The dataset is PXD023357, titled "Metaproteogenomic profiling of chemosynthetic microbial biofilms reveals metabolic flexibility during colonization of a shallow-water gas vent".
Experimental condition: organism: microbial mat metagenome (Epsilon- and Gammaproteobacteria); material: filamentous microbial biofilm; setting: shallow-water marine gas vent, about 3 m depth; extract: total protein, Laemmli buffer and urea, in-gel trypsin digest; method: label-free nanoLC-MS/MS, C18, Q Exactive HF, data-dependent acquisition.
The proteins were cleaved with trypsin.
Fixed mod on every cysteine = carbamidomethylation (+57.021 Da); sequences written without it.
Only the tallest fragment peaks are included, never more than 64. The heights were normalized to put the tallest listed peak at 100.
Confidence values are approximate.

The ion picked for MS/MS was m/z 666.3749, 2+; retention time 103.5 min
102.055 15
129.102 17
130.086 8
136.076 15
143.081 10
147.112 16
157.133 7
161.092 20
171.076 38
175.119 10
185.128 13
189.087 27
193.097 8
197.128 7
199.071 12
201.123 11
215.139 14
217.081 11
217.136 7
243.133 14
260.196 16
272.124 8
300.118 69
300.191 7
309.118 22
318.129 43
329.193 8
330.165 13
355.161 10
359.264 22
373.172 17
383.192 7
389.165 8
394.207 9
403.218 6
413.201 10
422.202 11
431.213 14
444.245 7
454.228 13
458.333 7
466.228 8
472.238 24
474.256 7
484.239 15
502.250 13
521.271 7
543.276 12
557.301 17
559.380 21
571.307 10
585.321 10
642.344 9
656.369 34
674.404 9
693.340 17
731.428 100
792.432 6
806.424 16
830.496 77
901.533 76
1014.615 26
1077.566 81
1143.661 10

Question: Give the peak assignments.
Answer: y(1) +K = 147.11 | y(2) +I = 260.20 | y(3) +V = 359.26 | y(4) +V = 458.33 | y(5) +T = 559.38 | y(6) +D = 674.40 | y(7) +G = 731.43 | y(8) +V = 830.50 | y(9) +A = 901.53 | y(10) +L = 1014.62 | y(11) +E = 1143.66 | b(2) +TS = 189.09 | b(3) +E = 318.13 | b(4) +L = 431.21 | b(5) +A = 502.25 | y(1)-H2O = 129.10 | y(1)-NH3 = 130.09 | y(6)-NH3++ = 329.19 | b(2)-H2O = 171.08 | b(3)-H2O = 300.12 | b(4)-H2O = 413.20 | b(5)-H2O = 484.24 | a(2) = 161.09 | a(4) = 403.22 | a(5) = 474.26 | int LA-CO = 157.13 | int LA = 185.13 | int SE-H2O = 199.07 | int TV = 201.12 | int EL-CO = 215.14 | int SE = 217.08 | int EL = 243.13 | int VGD = 272.12 | int TVV = 300.19 | int SEL = 330.17 | int VGDT = 373.17 | immonium E = 102.06

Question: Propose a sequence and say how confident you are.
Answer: {"TSELAVGDTVVIK": "99%"}

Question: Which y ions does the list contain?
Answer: y1, y2, y3, y4, y5, y6, y7, y8, y9, y10 and y11.